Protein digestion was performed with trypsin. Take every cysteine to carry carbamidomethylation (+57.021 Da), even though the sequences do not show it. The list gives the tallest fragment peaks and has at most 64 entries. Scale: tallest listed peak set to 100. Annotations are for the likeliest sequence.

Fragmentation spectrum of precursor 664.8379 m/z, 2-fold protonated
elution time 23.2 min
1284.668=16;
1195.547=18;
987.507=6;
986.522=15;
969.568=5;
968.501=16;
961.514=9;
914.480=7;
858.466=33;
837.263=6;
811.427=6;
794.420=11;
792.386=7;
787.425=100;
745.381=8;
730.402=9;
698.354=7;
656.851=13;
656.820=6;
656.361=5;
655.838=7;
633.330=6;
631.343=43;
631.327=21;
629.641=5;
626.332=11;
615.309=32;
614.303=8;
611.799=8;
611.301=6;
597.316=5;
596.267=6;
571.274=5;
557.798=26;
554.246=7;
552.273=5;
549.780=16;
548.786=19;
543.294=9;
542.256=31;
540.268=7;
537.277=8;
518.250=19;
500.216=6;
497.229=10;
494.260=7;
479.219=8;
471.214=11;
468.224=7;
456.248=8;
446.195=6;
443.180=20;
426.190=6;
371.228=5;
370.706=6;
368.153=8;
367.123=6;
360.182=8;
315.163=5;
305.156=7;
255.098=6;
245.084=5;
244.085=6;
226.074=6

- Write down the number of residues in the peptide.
  A total of 12 residues.

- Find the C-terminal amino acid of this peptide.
  The residue is arginine (R).

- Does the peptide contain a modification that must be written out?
  None.

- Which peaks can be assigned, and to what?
  518.250 = y4 | 631.343 = y5 | 730.402 = y6 | 787.425 = y7 | 858.466 = y8 | 986.522 = y9 | 557.798 = y10 2+ | 615.309 = y11 2+ | 471.214 = b4 | 542.256 = b5 | 698.354 = b7 | 811.427 = b8 | 614.303 = y5-NH3 | 968.501 = y9-H2O | 548.786 = y10-H2O 2+ | 794.420 = b8-NH3 | 315.163 = a3 | 655.838 = precursor-H2O 2+

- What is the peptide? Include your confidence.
  VDQQAGVIEDVR (near certain)

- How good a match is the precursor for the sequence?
  Using the theoretical m/z of 664.8439, one obtains an error of -9.0 ppm.